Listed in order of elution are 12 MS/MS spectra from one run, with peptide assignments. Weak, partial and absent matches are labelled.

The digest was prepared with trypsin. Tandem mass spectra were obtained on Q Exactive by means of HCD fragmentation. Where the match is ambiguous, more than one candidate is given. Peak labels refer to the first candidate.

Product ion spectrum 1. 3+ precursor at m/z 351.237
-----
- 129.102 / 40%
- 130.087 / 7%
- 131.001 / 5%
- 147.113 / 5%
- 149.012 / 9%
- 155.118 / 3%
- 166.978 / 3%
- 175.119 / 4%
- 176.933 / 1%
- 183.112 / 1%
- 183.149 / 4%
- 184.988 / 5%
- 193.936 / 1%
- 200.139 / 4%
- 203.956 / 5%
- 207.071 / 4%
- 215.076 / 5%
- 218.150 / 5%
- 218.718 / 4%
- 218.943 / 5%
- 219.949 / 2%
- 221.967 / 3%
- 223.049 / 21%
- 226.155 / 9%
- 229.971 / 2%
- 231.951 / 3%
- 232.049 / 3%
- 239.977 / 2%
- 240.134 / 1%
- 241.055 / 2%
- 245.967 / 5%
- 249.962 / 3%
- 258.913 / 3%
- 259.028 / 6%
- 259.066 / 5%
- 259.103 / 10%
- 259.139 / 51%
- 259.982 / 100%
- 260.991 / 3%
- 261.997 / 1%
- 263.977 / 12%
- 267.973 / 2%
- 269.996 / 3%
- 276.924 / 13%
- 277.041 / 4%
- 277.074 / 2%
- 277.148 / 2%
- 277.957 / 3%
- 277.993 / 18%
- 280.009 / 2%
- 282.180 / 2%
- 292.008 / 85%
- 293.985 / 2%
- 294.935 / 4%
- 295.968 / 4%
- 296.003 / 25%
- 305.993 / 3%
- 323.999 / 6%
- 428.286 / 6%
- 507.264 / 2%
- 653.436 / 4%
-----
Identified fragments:
* 129.102 = y1-18
* 130.087 = y1-17
* 428.286 = y4
* 218.150 = y2
* 147.113 = y1
* 653.436 = y6
* 200.139 = b2
* 183.112 = b2-17
Hits:
1. KAAKPKPIAK (prob. 90%)

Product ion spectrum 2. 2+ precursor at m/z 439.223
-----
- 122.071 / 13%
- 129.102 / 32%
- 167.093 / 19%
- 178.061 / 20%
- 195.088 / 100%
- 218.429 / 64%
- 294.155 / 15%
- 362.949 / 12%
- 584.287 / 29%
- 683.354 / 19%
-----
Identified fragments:
* 195.088 = b2
* 584.287 = y6
* 683.354 = y7
* 167.093 = a2
* 294.155 = b3
Hits:
1. GHVSAGHGR (prob. 70%)

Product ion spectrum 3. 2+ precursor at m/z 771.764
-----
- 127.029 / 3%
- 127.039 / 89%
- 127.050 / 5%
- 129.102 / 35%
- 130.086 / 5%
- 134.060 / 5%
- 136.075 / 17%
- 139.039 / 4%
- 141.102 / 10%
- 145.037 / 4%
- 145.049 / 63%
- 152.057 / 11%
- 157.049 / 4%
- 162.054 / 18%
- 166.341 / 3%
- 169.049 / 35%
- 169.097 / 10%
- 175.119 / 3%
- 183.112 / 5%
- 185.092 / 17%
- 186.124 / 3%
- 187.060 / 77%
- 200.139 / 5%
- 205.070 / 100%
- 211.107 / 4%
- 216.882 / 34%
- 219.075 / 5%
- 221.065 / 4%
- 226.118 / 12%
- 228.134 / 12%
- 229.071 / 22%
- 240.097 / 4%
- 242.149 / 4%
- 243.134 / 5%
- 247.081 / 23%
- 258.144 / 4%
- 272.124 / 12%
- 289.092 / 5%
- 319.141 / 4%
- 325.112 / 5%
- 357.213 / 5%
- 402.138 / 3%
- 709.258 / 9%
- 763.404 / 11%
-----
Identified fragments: nothing assigned
Hits: none found

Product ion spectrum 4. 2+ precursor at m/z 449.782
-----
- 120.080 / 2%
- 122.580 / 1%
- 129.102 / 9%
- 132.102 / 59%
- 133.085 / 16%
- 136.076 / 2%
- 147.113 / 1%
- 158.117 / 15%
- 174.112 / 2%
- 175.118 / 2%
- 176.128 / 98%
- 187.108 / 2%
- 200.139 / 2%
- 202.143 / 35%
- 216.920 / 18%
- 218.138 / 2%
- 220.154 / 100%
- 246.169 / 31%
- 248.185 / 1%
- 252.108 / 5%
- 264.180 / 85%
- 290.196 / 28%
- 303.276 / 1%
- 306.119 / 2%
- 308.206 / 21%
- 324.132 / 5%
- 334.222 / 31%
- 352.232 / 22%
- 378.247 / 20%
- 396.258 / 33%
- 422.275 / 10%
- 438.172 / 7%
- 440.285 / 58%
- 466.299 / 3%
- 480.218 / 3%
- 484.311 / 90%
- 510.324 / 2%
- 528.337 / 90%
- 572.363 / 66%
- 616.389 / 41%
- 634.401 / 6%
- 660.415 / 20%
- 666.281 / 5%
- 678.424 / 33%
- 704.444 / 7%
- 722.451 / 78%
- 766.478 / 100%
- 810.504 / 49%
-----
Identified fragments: nothing assigned
Hits: none found

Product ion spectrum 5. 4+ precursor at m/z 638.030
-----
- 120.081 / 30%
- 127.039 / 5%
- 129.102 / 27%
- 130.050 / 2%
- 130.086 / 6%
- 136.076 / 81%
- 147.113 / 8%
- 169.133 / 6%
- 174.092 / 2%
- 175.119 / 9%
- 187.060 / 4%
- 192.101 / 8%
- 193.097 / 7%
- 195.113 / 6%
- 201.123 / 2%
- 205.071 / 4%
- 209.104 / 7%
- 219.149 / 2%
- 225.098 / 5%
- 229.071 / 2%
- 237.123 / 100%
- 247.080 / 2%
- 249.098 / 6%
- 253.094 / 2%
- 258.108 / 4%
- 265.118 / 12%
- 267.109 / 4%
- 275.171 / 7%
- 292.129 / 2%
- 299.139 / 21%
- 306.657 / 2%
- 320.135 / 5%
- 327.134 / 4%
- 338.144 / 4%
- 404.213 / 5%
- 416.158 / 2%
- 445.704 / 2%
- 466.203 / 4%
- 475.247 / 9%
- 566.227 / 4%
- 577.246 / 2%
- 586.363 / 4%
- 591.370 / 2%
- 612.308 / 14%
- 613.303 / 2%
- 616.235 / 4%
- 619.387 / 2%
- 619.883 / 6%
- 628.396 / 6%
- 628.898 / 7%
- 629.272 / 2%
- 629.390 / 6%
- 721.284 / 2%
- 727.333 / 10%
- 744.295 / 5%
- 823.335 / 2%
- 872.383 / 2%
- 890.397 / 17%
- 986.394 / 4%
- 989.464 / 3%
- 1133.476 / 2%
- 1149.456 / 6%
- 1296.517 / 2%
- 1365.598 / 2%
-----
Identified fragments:
* 237.123 = a2
* 136.076 = imm. Y
* 120.081 = imm. F
* 129.102 = y1-18
* 299.139 = int. YY-28
* 890.397 = y8
* 612.308 = y6
* 265.118 = b2
* 727.333 = y7
* 475.247 = y5
* 147.113 = y1
* 209.104 = int. HA
* 275.171 = y3
* 130.086 = y1-17
* 249.098 = int. EH-18
* 404.213 = y4
* 320.135 = int. EHA-18
* 225.098 = int. DH-28
* 466.203 = int. QEHA
* 267.109 = int. EH
* 327.134 = int. YY
* 258.108 = int. QE
* 338.144 = int. EHA
* 989.464 = y9
* 416.158 = int. YDH
* 201.123 = y2-17
* 306.657 = y6^2
* 253.094 = int. DH
* 445.704 = y8^2
* 1365.598 = y13
* 872.383 = y8-18
* 292.129 = int. YQ
Hits:
1. TYYYQEHAQGGDFVYDHAEGAK (prob. 90%)

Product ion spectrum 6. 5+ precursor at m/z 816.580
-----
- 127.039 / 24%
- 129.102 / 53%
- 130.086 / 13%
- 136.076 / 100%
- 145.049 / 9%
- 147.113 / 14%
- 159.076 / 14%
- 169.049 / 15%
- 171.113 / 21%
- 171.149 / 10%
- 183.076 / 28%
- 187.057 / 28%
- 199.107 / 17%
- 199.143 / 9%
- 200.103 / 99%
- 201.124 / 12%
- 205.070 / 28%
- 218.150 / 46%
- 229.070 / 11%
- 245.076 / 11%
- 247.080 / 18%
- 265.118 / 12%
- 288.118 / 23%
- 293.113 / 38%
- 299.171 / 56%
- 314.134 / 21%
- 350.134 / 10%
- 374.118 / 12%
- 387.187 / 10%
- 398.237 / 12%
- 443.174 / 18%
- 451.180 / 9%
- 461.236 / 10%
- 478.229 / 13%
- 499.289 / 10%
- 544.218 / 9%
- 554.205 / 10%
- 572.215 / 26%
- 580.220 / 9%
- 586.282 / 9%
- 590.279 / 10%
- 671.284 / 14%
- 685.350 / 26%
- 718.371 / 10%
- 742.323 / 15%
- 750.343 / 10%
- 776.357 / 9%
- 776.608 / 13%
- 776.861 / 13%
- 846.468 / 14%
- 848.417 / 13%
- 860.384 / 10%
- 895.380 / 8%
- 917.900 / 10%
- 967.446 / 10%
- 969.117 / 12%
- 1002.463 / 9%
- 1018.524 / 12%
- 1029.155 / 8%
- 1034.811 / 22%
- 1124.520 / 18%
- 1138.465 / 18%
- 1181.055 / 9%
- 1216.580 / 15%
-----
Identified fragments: nothing assigned
Hits: unknown

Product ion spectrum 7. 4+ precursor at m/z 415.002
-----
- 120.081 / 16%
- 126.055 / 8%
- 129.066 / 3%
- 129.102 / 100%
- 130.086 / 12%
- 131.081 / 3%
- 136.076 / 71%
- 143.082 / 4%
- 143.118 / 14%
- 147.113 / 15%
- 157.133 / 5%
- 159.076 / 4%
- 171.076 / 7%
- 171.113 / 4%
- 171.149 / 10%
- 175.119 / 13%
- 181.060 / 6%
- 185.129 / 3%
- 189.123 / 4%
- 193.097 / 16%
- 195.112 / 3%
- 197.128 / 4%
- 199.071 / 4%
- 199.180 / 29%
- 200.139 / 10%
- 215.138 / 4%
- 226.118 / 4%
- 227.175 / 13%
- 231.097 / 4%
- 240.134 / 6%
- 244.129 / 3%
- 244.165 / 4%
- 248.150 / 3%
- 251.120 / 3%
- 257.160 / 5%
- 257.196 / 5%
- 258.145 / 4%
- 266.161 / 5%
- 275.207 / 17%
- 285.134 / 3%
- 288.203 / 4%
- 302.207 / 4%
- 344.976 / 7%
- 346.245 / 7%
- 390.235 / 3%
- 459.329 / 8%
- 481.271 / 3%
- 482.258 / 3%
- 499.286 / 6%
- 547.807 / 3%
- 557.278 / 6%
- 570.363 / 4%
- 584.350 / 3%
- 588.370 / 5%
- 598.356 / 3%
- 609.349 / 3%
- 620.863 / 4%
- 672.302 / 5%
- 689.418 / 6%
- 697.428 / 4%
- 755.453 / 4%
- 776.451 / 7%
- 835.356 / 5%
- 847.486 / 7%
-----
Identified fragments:
* 129.102 = y1-18
* 275.207 = y2
* 147.113 = y1
* 130.086 = y1-17
* 171.149 = a2
* 459.329 = y4
* 346.245 = y3
* 847.486 = y8
* 776.451 = y7
* 689.418 = y6
* 588.370 = y5
* 257.196 = y2-18
* 697.428 = b6
* 570.363 = y5-18
* 390.235 = y14^4
Hits:
1. VVKEQLIASTELAKK (prob. 99%)

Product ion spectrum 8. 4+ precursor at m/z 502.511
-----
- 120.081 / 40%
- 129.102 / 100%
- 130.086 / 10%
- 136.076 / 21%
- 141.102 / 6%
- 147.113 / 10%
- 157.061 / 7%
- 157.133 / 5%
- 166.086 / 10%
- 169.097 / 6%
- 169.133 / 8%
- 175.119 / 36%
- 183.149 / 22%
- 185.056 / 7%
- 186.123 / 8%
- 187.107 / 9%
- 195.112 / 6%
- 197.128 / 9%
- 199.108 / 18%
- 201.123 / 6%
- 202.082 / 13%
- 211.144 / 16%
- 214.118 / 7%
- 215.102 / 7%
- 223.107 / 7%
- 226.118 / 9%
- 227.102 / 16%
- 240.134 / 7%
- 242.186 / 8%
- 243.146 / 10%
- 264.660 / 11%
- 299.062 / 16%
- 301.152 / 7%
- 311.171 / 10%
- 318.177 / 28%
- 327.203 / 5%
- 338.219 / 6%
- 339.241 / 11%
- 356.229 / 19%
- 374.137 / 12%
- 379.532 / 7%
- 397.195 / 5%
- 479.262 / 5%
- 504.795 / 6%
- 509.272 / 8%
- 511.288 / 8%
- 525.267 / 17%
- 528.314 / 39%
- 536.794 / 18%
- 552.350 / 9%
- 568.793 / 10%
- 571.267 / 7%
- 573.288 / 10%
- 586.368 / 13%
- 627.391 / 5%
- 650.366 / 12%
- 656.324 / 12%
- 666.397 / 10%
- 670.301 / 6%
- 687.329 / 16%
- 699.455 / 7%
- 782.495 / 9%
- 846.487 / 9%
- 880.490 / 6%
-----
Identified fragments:
* 175.119 = y1
* 536.794 = y9-64^2
* 687.329 = b6
* 586.368 = y5-64
* 650.366 = y5
* 568.793 = y9^2
* 846.487 = y7-64
* 242.186 = b2
* 699.455 = y6-64
* 379.532 = y9^3
* 670.301 = b6-17
Hits:
1. LKDSNELAPEM[Oxidation]ISM[Oxidation]IKR (prob. 90%)

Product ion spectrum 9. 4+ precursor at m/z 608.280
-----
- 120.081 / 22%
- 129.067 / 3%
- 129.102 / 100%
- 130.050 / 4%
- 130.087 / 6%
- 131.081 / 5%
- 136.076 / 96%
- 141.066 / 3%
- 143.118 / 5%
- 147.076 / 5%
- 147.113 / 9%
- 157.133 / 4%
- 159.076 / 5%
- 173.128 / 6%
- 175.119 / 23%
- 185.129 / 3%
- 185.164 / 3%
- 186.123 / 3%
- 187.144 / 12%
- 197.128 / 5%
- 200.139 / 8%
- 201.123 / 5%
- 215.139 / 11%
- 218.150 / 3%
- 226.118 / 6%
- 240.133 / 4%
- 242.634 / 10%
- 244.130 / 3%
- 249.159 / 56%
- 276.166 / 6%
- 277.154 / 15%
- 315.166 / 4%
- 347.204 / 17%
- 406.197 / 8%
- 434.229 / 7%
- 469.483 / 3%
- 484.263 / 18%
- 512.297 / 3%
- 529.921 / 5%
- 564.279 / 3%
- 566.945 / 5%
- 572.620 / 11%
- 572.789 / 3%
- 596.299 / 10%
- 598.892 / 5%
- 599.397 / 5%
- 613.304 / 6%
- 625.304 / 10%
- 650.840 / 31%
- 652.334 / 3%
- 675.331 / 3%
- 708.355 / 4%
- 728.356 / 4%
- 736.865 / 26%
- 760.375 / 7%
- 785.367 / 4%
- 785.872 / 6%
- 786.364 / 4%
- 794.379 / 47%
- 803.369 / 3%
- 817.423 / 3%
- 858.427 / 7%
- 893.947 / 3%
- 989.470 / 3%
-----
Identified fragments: nothing assigned
Hits: no confident match

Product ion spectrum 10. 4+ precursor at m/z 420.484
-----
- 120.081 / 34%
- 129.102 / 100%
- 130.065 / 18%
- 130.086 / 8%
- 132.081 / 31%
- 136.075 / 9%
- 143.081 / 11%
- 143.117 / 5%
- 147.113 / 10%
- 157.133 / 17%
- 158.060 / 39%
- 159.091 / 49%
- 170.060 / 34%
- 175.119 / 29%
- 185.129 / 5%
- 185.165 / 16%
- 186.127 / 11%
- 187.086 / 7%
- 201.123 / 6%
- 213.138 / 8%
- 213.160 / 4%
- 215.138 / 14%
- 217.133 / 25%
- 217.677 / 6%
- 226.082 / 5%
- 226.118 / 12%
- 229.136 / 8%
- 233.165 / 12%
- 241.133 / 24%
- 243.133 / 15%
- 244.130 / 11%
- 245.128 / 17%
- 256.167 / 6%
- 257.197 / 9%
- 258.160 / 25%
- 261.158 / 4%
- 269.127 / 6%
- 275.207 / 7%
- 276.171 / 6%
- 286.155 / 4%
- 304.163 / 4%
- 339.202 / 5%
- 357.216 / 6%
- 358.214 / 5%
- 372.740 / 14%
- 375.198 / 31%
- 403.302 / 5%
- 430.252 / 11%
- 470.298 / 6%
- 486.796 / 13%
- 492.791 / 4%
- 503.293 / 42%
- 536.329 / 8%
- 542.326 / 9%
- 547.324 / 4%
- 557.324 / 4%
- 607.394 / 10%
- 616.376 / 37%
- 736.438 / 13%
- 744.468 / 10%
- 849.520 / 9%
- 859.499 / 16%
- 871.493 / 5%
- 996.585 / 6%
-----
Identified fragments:
* 129.102 = y1-18
* 120.081 = imm. F
* 736.438 = y6
* 143.081 = b2
* 607.394 = y5
* 147.113 = y1
* 849.520 = y7
* 257.197 = y2-18
* 130.086 = y1-17
* 275.207 = y2
* 996.585 = y8
* 256.167 = b3
* 403.302 = y3
* 547.324 = y9^2
Hits:
1. AAIENSPFLEGFKKK (prob. 90%)

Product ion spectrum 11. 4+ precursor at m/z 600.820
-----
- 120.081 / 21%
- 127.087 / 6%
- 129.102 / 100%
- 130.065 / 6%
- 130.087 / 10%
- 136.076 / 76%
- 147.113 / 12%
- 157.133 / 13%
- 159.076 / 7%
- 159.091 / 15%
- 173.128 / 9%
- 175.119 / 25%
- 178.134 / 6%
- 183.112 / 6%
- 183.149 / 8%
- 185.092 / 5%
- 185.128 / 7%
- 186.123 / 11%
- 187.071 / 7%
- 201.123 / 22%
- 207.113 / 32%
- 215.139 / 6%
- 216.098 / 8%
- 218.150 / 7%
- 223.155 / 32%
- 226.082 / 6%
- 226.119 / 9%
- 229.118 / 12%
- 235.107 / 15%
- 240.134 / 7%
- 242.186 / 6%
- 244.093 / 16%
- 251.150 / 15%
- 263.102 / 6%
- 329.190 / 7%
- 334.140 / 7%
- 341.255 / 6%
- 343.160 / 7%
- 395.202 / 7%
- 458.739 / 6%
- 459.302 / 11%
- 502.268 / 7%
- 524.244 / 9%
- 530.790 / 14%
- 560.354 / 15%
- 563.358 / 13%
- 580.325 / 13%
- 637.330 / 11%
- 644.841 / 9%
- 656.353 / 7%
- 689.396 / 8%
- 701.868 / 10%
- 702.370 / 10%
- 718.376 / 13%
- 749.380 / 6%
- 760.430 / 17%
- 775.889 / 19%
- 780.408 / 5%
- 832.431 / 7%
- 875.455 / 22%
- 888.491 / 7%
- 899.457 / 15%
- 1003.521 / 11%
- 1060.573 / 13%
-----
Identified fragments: nothing assigned
Hits: unknown

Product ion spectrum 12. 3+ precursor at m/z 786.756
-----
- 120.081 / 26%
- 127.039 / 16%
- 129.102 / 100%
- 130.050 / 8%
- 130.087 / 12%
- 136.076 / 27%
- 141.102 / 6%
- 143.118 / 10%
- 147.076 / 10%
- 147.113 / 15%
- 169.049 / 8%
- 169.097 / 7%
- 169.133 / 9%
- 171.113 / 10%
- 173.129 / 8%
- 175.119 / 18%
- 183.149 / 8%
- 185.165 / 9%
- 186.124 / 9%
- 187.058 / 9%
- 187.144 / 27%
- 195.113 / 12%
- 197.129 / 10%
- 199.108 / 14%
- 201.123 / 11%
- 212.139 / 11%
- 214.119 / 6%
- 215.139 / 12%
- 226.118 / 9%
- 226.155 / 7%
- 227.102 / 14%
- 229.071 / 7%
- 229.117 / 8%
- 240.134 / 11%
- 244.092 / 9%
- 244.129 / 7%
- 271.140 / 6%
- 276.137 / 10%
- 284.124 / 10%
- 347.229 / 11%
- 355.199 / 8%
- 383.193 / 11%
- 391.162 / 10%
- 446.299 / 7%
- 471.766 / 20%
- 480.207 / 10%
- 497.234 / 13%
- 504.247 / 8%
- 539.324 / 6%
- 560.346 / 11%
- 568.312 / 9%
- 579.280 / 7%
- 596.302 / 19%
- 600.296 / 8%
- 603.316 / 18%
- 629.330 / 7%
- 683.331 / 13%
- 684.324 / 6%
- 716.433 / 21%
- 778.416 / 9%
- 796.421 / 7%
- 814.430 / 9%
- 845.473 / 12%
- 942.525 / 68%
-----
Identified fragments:
* 129.102 = y1-18
* 942.525 = y9
* 716.433 = y7
* 471.766 = y9^2
* 596.302 = int. PEGVNV
* 603.316 = b5
* 147.113 = y1
* 497.234 = int. PEGVN
* 845.473 = y8
* 215.139 = y4-17^2
* 130.087 = y1-17
* 212.139 = b2-64
* 383.193 = int. PEGV
* 347.229 = y3
* 284.124 = int. PEG
* 276.137 = b2
* 391.162 = b3
* 814.430 = y15^2
* 504.247 = b4
* 446.299 = y4
* 271.140 = int. GVN
Hits:
1. M[Oxidation]KDLVKDDQLTIPEGVNVSIK (prob. 99%)